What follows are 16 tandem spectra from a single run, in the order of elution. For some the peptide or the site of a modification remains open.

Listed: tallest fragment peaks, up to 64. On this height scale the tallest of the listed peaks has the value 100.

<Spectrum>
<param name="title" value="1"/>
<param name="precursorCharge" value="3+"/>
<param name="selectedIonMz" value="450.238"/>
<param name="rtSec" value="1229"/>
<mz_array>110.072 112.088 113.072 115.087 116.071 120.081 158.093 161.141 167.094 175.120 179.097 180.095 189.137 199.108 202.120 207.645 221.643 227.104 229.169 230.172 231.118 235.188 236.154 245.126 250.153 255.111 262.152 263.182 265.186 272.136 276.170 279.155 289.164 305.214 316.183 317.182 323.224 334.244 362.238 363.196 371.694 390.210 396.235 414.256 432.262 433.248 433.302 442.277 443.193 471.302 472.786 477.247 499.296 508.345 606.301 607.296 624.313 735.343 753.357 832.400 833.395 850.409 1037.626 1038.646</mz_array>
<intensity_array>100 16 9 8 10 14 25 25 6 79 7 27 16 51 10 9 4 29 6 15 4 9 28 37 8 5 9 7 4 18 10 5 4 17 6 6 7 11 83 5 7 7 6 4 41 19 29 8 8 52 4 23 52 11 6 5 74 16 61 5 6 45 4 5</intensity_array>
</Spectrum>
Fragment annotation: 175.120 [y1], 289.164 [y2], 390.210 [y3], 477.247 [y4], 624.313 [y5], 753.357 [y6], 850.409 [y7], 362.238 [b1], 499.296 [b2], 250.153 [b2^2+], 363.196 [b4^2+], 158.093 [y1-17], 272.136 [y2-17], 606.301 [y5-18], 735.343 [y6-18], 832.400 [y7-18], 833.395 [y7-17], 334.244 [a1], 471.302 [a2], 199.108 [internal PE-28], 227.104 [internal PE], 110.072 [imm(H)], 112.088 [imm(R-17)], 120.081 [imm(F)], 305.214 [cleaved tag]
Possible peptides:
1. [TMTpro]-GHPEFSTNR, 99%
PTMs: a TMTpro tag on the N-terminus
Formula: C52[13C]7H90N16[15N]2O18
Calculated monoisotopic mass: 1347.6856 Da
Matched intensity: 65%
Bonds covered: 8 of 8
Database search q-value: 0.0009

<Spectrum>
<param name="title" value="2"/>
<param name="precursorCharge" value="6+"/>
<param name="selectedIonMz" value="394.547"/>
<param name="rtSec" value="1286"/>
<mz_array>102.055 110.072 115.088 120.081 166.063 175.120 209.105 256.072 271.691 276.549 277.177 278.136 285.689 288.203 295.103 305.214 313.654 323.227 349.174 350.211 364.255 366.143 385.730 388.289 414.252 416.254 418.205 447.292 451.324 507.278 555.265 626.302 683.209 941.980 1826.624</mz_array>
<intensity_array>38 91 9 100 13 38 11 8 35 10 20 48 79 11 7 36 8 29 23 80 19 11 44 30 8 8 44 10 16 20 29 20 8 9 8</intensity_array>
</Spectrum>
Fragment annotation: 175.120 [y1], 418.205 [y3], 555.265 [y4], 278.136 [y4^2+], 626.302 [y5], 313.654 [y5^2+], 349.174 [y6^2+], 209.105 [internal AH], 102.055 [imm(E)], 110.072 [imm(H)], 120.081 [imm(F)], 305.214 [cleaved tag]
Possible peptides:
1. [TMTpro]-K[TMTpro]HEAFESDLAAHQDR, 90%
PTMs: a TMTpro tag on the N-terminus and a TMTpro tag on K1
Formula: C90[13C]14H162N26[15N]4O32
Calculated monoisotopic mass: 2361.2323 Da
Matched intensity: 50%
Bonds covered: 5 of 14
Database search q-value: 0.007

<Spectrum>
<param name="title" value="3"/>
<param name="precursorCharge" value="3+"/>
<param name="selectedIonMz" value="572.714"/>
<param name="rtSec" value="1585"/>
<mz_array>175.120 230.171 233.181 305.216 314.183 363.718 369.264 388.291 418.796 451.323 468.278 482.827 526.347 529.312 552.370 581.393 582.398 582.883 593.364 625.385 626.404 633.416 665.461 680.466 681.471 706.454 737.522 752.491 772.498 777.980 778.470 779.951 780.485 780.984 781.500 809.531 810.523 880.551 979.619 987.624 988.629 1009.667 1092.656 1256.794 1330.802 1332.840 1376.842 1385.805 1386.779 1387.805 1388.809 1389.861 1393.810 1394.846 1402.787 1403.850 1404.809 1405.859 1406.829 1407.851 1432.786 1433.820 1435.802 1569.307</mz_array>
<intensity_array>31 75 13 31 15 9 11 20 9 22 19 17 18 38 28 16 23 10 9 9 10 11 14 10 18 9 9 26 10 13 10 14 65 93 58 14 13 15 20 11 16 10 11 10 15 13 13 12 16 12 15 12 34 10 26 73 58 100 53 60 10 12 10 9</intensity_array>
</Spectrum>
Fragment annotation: 451.323 [y1], 552.370 [y2], 665.461 [y3], 752.491 [y4], 880.551 [y5], 979.619 [y6], 737.522 [b1], 369.264 [b1^2+], 418.796 [b2^2+], 482.827 [b3^2+], 526.347 [b4^2+], 582.883 [b5^2+], 633.416 [b6^2+], 305.216 [cleaved tag]
Possible peptides:
1. [TMTpro]-K[TMTpro]VQSLTK[TMTpro], 90%
PTMs: a TMTpro tag on the N-terminus, a TMTpro tag on K1 and a TMTpro tag on K7
Formula: C59[13C]21H141N13[15N]6O20
Calculated monoisotopic mass: 1715.1127 Da
Matched intensity: 16%
Bonds covered: 6 of 6
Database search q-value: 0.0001

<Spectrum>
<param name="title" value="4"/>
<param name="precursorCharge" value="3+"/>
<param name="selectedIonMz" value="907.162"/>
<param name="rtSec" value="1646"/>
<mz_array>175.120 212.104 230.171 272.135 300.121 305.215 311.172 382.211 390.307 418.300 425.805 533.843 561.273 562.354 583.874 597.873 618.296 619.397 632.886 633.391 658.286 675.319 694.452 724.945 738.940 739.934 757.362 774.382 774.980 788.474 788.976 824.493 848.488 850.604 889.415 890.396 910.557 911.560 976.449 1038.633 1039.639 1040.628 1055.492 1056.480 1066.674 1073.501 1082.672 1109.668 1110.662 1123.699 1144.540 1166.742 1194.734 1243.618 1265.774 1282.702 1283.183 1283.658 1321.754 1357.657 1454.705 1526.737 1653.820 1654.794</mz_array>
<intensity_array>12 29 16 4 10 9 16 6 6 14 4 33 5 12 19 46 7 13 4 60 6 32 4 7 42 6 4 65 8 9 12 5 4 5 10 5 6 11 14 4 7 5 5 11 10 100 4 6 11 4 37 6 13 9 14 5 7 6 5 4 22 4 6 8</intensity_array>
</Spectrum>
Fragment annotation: 175.120 [y1], 561.273 [y6], 618.296 [y7], 675.319 [y8], 774.382 [y9], 889.415 [y10], 976.449 [y11], 1073.501 [y12], 1144.540 [y13], 1243.618 [y14], 1357.657 [y15], 1454.705 [y16], 418.300 [b1], 850.604 [b2], 425.805 [b2^2+], 1066.674 [b4], 533.843 [b4^2+], 1123.699 [b5], 562.354 [b5^2+], 1194.734 [b6], 597.873 [b6^2+], 1265.774 [b7], 633.391 [b7^2+], 738.940 [b9^2+], 788.474 [b10^2+], 272.135 [y2-17], 658.286 [y8-17], 757.362 [y9-17], 1055.492 [y12-18], 1056.480 [y12-17], 390.307 [a1], 1166.742 [a6], 212.104 [internal PN], 300.121 [internal PSD], 311.172 [internal PNV], 382.211 [internal APNV], 305.215 [cleaved tag], 788.976 [b10^2+ M+1]
Possible peptides:
1. [TMTpro]-IK[TMTpro]TDGAAPNVAPSDVGGGGGTNR, 99%
PTMs: a TMTpro tag on the N-terminus and a TMTpro tag on K2
Formula: C102[13C]14H193N31[15N]4O39
Calculated monoisotopic mass: 2718.4546 Da
Matched intensity: 79%
Bonds covered: 17 of 22
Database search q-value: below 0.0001

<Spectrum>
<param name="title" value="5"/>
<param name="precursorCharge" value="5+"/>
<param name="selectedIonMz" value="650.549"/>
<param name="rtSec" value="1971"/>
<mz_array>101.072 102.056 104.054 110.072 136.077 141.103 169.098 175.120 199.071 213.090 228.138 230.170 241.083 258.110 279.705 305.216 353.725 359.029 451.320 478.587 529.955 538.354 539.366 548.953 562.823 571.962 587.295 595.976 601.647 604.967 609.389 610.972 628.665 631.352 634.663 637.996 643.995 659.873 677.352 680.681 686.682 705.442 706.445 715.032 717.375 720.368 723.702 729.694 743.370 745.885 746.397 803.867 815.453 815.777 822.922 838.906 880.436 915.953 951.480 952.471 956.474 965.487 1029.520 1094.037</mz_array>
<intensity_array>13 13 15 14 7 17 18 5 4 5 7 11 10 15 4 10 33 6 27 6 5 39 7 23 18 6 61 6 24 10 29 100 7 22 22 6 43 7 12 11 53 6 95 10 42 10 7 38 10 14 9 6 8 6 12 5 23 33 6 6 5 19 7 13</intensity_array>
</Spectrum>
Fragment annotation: 451.320 [y1], 538.354 [y2], 609.389 [y3], 706.445 [y4], 353.725 [y4^2+], 562.823 [b8^2+], 631.352 [b9^2+], 717.375 [b11^2+], 478.587 [b11^3+], 745.885 [b12^2+], 822.922 [b14^2+], 548.953 [b14^3+], 956.474 [b17-17^2+], 101.072 [imm(Q)], 102.056 [imm(E)], 104.054 [imm(M)], 110.072 [imm(H)], 305.216 [cleaved tag]
Possible peptides:
1. [TMTpro]-GRPAPGFHHGDGPGNAVQEIMIPASK[TMTpro], 90%
PTMs: a TMTpro tag on the N-terminus and a TMTpro tag on K26
Formula: C131[13C]14H228N38[15N]4O40S
Calculated monoisotopic mass: 3247.7170 Da
Matched intensity: 38%
Bonds covered: 9 of 25
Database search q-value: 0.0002

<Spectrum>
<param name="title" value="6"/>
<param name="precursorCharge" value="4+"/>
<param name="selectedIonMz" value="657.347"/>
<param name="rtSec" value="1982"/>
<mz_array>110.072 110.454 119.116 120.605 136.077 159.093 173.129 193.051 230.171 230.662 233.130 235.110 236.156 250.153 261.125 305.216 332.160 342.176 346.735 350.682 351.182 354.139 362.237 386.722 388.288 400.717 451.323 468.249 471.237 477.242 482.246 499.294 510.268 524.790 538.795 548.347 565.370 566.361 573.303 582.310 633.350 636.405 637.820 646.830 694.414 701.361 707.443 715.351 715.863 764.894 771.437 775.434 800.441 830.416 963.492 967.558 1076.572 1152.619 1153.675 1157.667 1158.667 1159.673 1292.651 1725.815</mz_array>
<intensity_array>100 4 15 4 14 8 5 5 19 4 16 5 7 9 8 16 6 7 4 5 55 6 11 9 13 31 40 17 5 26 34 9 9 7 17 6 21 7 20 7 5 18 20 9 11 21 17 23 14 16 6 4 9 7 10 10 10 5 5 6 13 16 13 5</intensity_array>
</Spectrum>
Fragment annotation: 451.323 [y1], 565.370 [y2], 636.405 [y3], 707.443 [y4], 967.558 [y6], 362.237 [b1], 499.294 [b2], 250.153 [b2^2+], 701.361 [b4], 351.182 [b4^2+], 400.717 [b5^2+], 963.492 [b6], 482.246 [b6^2+], 1076.572 [b7], 538.795 [b7^2+], 582.310 [b8^2+], 1292.651 [b9], 646.830 [b9^2+], 715.351 [b10^2+], 477.242 [b10^3+], 764.894 [b11^2+], 510.268 [b11^3+], 830.416 [b12^2+], 548.347 [y2-17], 342.176 [b4-18^2+], 573.303 [b8-18^2+], 637.820 [b9-18^2+], 233.130 [internal PY-28], 235.110 [internal YA], 261.125 [internal PY], 332.160 [internal PYA], 110.072 [imm(H)], 136.077 [imm(Y)], 305.216 [cleaved tag]
Possible peptides:
1. [TMTpro]-GHSDVYISEHVMPYAANK[TMTpro], 99%
PTMs: a TMTpro tag on the N-terminus and a TMTpro tag on K18
Formula: C105[13C]14H182N26[15N]4O34S
Calculated monoisotopic mass: 2625.3507 Da
Matched intensity: 73%
Bonds covered: 15 of 17
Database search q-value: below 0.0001

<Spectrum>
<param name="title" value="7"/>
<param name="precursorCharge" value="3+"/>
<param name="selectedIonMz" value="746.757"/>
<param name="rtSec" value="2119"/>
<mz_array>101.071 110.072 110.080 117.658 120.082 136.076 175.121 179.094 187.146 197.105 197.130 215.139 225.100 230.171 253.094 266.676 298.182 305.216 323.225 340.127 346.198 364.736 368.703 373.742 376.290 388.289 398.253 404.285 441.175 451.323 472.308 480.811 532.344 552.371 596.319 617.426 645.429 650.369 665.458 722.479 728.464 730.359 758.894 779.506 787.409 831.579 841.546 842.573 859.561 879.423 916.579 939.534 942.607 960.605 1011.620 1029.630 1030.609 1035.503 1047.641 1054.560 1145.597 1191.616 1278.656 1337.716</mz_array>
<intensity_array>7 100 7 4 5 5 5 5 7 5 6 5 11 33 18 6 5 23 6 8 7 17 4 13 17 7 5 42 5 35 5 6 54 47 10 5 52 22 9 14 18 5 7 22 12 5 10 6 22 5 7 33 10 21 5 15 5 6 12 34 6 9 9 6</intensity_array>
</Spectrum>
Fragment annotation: 451.323 [y1], 552.371 [y2], 665.458 [y3], 722.479 [y4], 779.506 [y5], 939.534 [y6], 1054.560 [y7], 1191.616 [y8], 596.319 [y8^2+], 1278.656 [y9], 404.285 [b1], 532.344 [b2], 645.429 [b3], 859.561 [b5], 960.605 [b6], 1047.641 [b7], 650.369 [b9^2+], 758.894 [b11^2+], 787.409 [b12^2+], 728.464 [b4-18], 841.546 [b5-18], 942.607 [b6-18], 1029.630 [b7-18], 1030.609 [b7-17], 376.290 [a1], 617.426 [a3], 187.146 [internal IT-28], 197.105 [internal SH-28], 197.130 [internal IT-18], 215.139 [internal IT], 225.100 [internal SH], 253.094 [internal HD], 340.127 [internal SHD], 441.175 [internal TSHD], 101.071 [imm(Q)], 110.072 [imm(H)], 305.216 [cleaved tag]
Possible peptides:
1. [TMTpro]-VQITLTSHDC[Carbamidomethyl]GGLTK[TMTpro], 99%
PTMs: a TMTpro tag on the N-terminus, carbamidomethylation on C10 and a TMTpro tag on K15
Formula: C84[13C]14H166N22[15N]4O30S
Calculated monoisotopic mass: 2237.2335 Da
Matched intensity: 79%
Bonds covered: 13 of 14
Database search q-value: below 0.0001

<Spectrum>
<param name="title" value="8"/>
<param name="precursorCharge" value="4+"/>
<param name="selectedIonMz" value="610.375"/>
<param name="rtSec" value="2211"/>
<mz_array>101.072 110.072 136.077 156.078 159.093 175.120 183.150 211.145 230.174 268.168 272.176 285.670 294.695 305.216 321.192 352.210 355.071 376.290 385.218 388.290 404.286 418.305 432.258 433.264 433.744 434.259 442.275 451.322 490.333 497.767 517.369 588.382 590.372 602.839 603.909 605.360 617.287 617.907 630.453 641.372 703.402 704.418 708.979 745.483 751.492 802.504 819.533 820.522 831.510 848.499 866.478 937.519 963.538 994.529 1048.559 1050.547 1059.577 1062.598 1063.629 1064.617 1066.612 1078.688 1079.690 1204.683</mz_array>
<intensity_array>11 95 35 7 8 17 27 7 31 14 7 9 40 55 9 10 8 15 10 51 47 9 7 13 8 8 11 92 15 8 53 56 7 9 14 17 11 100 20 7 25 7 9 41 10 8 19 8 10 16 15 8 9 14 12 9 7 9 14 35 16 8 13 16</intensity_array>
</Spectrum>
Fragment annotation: 451.322 [y1], 588.382 [y2], 294.695 [y2^2+], 703.402 [y3], 352.210 [y3^2+], 866.478 [y4], 433.744 [y4^2+], 937.519 [y5], 994.529 [y6], 497.767 [y6^2+], 1204.683 [y8], 602.839 [y8^2+], 641.372 [y12^3+], 404.286 [b1], 517.369 [b2], 630.453 [b3], 745.483 [b4], 802.504 [b5], 617.907 [b6^2+], 751.492 [b9^2+], 376.290 [a1], 183.150 [internal PI-28], 211.145 [internal PI], 268.168 [internal PIG], 490.333 [internal GK[TMTpro]], 605.360 [internal DGK[TMTpro]], 110.072 [imm(H)], 136.077 [imm(Y)], 305.216 [cleaved tag]
Possible peptides:
1. [TMTpro]-VLLDGK[TMTpro]PIGAYDHK[TMTpro], 99%
PTMs: a TMTpro tag on the N-terminus, a TMTpro tag on K6 and a TMTpro tag on K14
Formula: C94[13C]21H187N21[15N]6O29
Calculated monoisotopic mass: 2437.4515 Da
Matched intensity: 66%
Bonds covered: 12 of 13
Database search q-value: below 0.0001

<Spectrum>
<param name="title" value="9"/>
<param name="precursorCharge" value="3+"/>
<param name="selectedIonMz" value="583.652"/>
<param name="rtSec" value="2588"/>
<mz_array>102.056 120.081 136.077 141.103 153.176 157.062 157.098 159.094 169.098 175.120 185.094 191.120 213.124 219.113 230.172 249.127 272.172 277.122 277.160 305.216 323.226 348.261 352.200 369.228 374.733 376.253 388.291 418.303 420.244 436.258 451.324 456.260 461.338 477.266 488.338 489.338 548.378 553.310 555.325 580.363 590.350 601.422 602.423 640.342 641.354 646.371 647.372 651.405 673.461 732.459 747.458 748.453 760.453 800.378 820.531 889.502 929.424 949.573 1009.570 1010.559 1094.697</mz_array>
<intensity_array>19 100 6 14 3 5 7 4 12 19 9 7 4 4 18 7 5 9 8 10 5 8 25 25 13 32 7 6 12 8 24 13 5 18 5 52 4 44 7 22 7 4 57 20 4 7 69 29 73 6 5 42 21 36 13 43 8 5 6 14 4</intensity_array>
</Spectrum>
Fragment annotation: 175.120 [y1], 272.172 [y2], 369.228 [y3], 456.260 [y4], 553.310 [y5], 277.160 [y5^2+], 640.342 [y6], 800.378 [y7], 929.424 [y8], 376.253 [b1], 489.338 [b2], 602.423 [b3], 673.461 [b4], 820.531 [b5], 949.573 [b6], 352.200 [y3-17], 348.261 [a1], 461.338 [a2], 157.098 [internal SP-28], 185.094 [internal SP], 191.120 [internal AF-28], 219.113 [internal AF], 249.127 [internal FE-28], 277.122 [internal FE], 102.056 [imm(E)], 120.081 [imm(F)], 305.216 [cleaved tag]
Possible peptides:
1. [TMTpro]-AILAFEC[Carbamidomethyl]SPSPPR, 99%
PTMs: a TMTpro tag on the N-terminus and carbamidomethylation on C7
Formula: C72[13C]7H126N18[15N]2O22S
Calculated monoisotopic mass: 1747.9252 Da
Matched intensity: 57%
Bonds covered: 12 of 12
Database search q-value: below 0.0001

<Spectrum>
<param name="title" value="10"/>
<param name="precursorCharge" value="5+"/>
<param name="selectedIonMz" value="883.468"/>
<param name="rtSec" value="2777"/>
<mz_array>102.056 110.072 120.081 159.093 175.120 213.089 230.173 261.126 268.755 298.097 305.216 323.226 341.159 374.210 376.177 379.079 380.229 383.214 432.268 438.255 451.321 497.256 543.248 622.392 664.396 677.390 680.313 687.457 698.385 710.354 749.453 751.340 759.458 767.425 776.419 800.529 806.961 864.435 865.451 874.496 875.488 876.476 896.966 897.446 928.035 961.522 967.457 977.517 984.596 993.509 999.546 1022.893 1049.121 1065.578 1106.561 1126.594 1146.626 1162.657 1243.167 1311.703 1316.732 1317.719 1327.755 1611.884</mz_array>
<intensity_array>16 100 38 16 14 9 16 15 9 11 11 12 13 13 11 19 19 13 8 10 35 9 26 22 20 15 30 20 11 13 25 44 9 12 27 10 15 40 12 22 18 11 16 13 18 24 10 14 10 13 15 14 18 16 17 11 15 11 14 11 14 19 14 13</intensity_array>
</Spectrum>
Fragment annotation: 175.120 [y1], 383.214 [y3], 543.248 [y4], 680.313 [y5], 751.340 [y6], 376.177 [y6^2+], 864.435 [y7], 977.517 [y8], 1106.561 [y9], 710.354 [y12^2+], 896.966 [y15^2+], 776.419 [b4], 875.488 [b5], 928.035 [b15^2+], 984.596 [b16^2+], 1162.657 [b19^2+], 874.496 [b21^3+], 374.210 [internal PYL], 102.056 [imm(E)], 110.072 [imm(H)], 305.216 [cleaved tag]
Possible peptides:
1. [TMTpro]-QIDDVLSVASVRPAVLQVEC[Carbamidomethyl]HPYLAQNELIAHC[Carbamidomethyl]HAR, 90%
PTMs: a TMTpro tag on the N-terminus, carbamidomethylation on C20 and carbamidomethylation on C33
Formula: C186[13C]7H311N55[15N]2O57S2
Calculated monoisotopic mass: 4412.2806 Da
Matched intensity: 43%
Bonds covered: 15 of 35
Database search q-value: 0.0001

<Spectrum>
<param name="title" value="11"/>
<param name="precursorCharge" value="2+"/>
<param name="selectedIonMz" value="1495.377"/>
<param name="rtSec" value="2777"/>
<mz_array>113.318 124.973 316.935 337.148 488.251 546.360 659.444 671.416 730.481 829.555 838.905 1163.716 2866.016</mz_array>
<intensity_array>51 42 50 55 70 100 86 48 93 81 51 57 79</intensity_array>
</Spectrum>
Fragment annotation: 488.251 [y4], 546.360 [b3], 659.444 [b4], 730.481 [b5], 829.555 [b6]
Possible peptides:
1. [TMTpro]-GALLAVK[TMTpro]PLGPTAAFSASQIPSER, 60%

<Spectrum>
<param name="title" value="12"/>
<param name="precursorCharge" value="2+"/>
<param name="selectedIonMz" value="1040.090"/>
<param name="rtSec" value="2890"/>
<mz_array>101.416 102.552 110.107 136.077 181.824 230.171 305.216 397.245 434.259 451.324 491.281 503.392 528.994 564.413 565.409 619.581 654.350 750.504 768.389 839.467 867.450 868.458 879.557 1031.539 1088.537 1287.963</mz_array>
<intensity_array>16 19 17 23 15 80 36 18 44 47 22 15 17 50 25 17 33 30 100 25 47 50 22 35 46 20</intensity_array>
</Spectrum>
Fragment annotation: 564.413 [y2], 750.504 [y4], 879.557 [y5], 434.259 [b1], 491.281 [b2], 654.350 [b3], 768.389 [b4], 867.450 [b5], 839.467 [a5], 136.077 [imm(Y)], 305.216 [cleaved tag], 868.458 [b5 M+1]
Possible peptides:
1. [TMTpro]-EGYNVYGIESVK[TMTpro]I, 99%
PTMs: a TMTpro tag on the N-terminus and a TMTpro tag on K12
Formula: C83[13C]14H153N17[15N]4O28
Calculated monoisotopic mass: 2078.1545 Da
Matched intensity: 55%
Bonds covered: 8 of 12
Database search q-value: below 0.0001

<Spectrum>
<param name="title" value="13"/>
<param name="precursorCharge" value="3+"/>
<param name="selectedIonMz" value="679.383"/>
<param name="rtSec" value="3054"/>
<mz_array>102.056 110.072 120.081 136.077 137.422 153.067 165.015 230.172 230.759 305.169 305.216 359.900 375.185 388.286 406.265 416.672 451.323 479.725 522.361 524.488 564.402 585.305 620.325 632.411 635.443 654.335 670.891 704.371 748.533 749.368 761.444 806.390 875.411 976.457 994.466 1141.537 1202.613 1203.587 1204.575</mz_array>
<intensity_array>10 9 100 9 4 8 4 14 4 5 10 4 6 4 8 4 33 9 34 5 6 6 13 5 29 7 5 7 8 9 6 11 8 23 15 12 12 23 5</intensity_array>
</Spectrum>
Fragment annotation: 451.323 [y1], 522.361 [y2], 635.443 [y3], 748.533 [y4], 620.325 [b3], 749.368 [b4], 806.390 [b5], 994.466 [b7], 1141.537 [b8], 875.411 [b6-18], 976.457 [b7-18], 406.265 [a1], 102.056 [imm(E)], 120.081 [imm(F)], 305.216 [cleaved tag]
Possible peptides:
1. [TMTpro]-EGEEGSTFFILAK[TMTpro], 99%
PTMs: a TMTpro tag on the N-terminus and a TMTpro tag on K13
Formula: C81[13C]14H148N16[15N]4O28
Calculated monoisotopic mass: 2035.1123 Da
Matched intensity: 65%
Bonds covered: 9 of 12
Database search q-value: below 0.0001

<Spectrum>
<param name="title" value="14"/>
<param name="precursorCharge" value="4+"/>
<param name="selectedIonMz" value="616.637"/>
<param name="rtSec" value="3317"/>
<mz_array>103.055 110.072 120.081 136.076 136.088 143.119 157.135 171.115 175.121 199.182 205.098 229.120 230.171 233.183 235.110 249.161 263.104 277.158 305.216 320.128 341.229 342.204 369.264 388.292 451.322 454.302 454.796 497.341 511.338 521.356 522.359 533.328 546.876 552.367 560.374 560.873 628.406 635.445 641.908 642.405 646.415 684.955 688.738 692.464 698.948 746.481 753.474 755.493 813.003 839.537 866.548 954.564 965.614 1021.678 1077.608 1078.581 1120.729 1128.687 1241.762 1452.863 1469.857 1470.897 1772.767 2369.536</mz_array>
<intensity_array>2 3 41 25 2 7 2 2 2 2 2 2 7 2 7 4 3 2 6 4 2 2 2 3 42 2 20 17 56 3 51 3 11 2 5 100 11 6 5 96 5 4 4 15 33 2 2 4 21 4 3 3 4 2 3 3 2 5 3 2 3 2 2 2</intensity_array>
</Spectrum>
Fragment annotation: 451.322 [y1], 522.359 [y2], 635.445 [y3], 692.464 [y4], 839.537 [y5], 954.564 [y6], 369.264 [b1^2+], 454.796 [b3^2+], 1021.678 [b4], 511.338 [b4^2+], 1120.729 [b5], 560.873 [b5^2+], 642.405 [b6^2+], 698.948 [b7^2+], 755.493 [b8^2+], 813.003 [b9^2+], 746.481 [b8-18^2+], 143.119 [internal GL-28], 171.115 [internal GL], 205.098 [internal FG], 229.120 [internal ID], 235.110 [internal DF-28], 249.161 [internal YI-28], 263.104 [internal DF], 277.158 [internal YI], 320.128 [internal DFG], 342.204 [internal IID], 120.081 [imm(F)], 136.076 [imm(Y)], 305.216 [cleaved tag]
Possible peptides:
1. [TMTpro]-K[TMTpro]GNLVYIIDFGLAK[TMTpro], 99%
PTMs: a TMTpro tag on the N-terminus, a TMTpro tag on K1 and a TMTpro tag on K14
Formula: C98[13C]21H194N20[15N]6O28
Calculated monoisotopic mass: 2462.5083 Da
Matched intensity: 81%
Bonds covered: 12 of 13
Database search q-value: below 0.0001

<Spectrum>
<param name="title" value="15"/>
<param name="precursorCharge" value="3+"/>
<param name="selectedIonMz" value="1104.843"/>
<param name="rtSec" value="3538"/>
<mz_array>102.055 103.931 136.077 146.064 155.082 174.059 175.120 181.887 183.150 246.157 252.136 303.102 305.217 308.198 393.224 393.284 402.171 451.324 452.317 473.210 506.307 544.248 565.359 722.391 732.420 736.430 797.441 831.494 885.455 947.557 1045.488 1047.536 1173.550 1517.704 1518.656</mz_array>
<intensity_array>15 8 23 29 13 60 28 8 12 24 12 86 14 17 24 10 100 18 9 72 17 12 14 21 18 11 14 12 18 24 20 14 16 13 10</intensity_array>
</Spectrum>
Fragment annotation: 175.120 [y1], 246.157 [y2], 393.224 [y3], 506.307 [y4], 722.391 [y6], 885.455 [y7], 1045.488 [y8], 1173.550 [y9], 1517.704 [y12], 174.059 [b1], 303.102 [b2], 402.171 [b3], 473.210 [b4], 544.248 [b5], 146.064 [a1], 155.082 [internal GP], 252.136 [internal GPP], 308.198 [internal PPL], 102.055 [imm(E)], 136.077 [imm(Y)]
Possible peptides:
1. [Acetyl]-MEVAAGGGC[Carbamidomethyl]GAGPPLLLSDSEQQC[Carbamidomethyl]YSELFAR, 90%
PTMs: acetylation on the N-terminus, carbamidomethylation on C9 and carbamidomethylation on C24
Formula: C140H218N38O49S3
Calculated monoisotopic mass: 3311.4897 Da
Matched intensity: 76%
Bonds covered: 14 of 30
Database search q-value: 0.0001

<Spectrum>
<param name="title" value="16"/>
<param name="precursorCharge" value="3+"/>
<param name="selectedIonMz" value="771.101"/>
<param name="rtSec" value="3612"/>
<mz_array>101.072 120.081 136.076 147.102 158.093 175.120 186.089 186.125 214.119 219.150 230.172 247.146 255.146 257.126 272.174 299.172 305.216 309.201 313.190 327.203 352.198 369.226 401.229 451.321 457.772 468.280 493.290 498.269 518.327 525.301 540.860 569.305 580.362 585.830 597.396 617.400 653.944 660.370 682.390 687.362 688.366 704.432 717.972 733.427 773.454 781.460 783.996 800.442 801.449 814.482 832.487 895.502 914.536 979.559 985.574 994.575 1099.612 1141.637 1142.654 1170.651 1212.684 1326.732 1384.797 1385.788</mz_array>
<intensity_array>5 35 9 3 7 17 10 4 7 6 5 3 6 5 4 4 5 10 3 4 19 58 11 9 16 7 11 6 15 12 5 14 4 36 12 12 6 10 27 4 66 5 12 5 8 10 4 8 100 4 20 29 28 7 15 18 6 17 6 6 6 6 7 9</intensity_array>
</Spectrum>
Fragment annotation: 175.120 [y1], 272.174 [y2], 369.226 [y3], 498.269 [y4], 569.305 [y5], 682.390 [y6], 781.460 [y7], 895.502 [y8], 994.575 [y9], 1141.637 [y10], 1212.684 [y11], 1326.732 [y12], 468.280 [b1], 525.301 [b2], 688.366 [b3], 801.449 [b4], 914.536 [b5], 985.574 [b6], 1099.612 [b7], 1170.651 [b8], 158.093 [y1-17], 255.146 [y2-17], 352.198 [y3-17], 660.370 [a3], 773.454 [a4], 1142.654 [a8], 186.089 [internal AN], 186.125 [internal VN-28], 214.119 [internal VN], 219.150 [internal FV-28], 247.146 [internal FV], 257.126 [internal ANA], 299.172 [internal LAN], 313.190 [internal VNV], 327.203 [internal NVL], 120.081 [imm(F)], 136.076 [imm(Y)], 305.216 [cleaved tag]
Possible peptides:
1. [TMTpro]-YGYLLANAFVNVLAEPPR, 99%
PTMs: a TMTpro tag on the N-terminus
Formula: C103[13C]7H168N24[15N]2O28
Calculated monoisotopic mass: 2310.2697 Da
Matched intensity: 71%
Bonds covered: 17 of 17
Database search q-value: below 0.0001

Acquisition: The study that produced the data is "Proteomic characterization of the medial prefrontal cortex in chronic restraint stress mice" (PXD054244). Organism(s): Mus musculus. Sample details: material: medial prefrontal cortex. Digest: trypsin. Spectra from Orbitrap Fusion Lumos.